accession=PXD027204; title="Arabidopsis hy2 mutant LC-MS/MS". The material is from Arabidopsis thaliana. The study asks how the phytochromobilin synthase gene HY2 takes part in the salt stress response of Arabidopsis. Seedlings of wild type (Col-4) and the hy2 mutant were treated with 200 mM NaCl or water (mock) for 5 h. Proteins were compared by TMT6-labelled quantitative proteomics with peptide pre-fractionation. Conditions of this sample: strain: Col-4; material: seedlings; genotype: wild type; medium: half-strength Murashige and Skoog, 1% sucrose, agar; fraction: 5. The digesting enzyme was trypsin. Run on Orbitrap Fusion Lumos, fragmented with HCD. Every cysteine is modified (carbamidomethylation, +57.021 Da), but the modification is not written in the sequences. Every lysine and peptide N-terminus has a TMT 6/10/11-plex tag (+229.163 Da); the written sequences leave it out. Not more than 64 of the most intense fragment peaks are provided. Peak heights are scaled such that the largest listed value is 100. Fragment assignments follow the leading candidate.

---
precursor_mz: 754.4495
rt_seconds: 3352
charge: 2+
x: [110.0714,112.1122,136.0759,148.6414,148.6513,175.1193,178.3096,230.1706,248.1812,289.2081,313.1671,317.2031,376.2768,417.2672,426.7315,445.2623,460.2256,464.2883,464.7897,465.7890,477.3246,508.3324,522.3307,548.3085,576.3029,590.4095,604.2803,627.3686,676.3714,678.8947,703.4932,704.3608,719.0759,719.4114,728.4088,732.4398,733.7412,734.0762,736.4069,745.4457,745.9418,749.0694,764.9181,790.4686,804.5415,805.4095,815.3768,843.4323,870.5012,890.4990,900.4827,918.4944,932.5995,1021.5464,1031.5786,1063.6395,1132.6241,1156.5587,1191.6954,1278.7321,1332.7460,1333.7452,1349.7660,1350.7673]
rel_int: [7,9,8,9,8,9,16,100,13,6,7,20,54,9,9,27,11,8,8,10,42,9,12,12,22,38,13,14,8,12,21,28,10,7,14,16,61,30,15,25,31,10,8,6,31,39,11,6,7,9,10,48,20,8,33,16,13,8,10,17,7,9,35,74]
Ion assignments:
tag ion: 230.17
a1: 289.21
b1: 317.20
y1: 376.28
a2: 417.27
b2: 445.26
y2: 477.32
a3: 548.31
b3: 576.30
y3: 590.41
a4: 676.37
y4: 703.49
b4: 704.36
precursor-H2O^2+: 745.45
precursor-NH3^2+: 745.94
y5: 804.54
b5: 805.41
a6: 890.50
b6-H2O: 900.48
b6: 918.49
y6: 932.60
b7: 1031.58
y7: 1063.64
b8: 1132.62
y8: 1191.70
Likeliest peptide: SQMQTIITK
Confidence: 99%
Modifications: only the fixed ones | Calculated mass: 1506.8845 Da | Bond coverage: 8 of 8 | Observed mass: 1506.884 Da | Stretches of unproven order: none